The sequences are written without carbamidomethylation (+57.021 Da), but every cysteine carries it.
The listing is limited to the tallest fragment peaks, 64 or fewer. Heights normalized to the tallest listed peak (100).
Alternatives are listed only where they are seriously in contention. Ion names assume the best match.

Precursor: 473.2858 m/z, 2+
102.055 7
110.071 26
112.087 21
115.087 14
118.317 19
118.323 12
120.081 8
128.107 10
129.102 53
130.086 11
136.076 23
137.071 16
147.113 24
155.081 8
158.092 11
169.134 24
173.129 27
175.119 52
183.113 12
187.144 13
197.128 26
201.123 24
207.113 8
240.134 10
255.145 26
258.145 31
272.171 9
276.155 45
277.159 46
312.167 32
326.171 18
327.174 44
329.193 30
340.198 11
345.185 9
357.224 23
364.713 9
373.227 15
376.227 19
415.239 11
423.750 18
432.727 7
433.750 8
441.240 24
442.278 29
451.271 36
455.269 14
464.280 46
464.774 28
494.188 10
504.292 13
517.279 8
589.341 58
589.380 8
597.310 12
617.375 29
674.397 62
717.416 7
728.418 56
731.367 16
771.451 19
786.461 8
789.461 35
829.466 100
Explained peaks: y1 175.119 | y2 272.171 | y3 329.193 | y4 442.278 | y5 589.341 | y6++ 373.227 | y7++ 423.750 | b2 201.123 | b3 357.224 | b4 504.292 | b5 617.375 | b6 674.397 | b7 771.451 | y1-NH3 158.092 | y2-NH3 255.145 | y3-NH3 312.167 | y6-NH3 728.418 | y6-NH3++ 364.713 | y7-NH3 829.466 | y7-NH3++ 415.239 | b2-H2O 183.113 | b3-NH3 340.198 | a2 173.129 | a5 589.380 | prec-H2O++ 464.280 | prec-NH3++ 464.774 | int GP 155.081 | imm(R-NH3) 112.087 | imm(F) 120.081
Ranking: {"VTRFLGPR": "99%"}
Modified residues: none | Molecular formula: C43H72N14O10 | Calculated mass: 944.5556 Da | Intensity explained: 53% | Protein match: Cytochrome b-c1 complex subunit 10 (UQCR11, O14957) | Residues: 2-9

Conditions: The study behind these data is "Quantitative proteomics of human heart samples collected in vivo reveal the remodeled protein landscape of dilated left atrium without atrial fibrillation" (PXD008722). Origin (species): Homo sapiens. Experimental condition: material: right atrium biopsy; clinical group: mitral valve regurgitation; fraction: 6. Digestion of the proteins employed trypsin. Instrument: Q Exactive, HCD.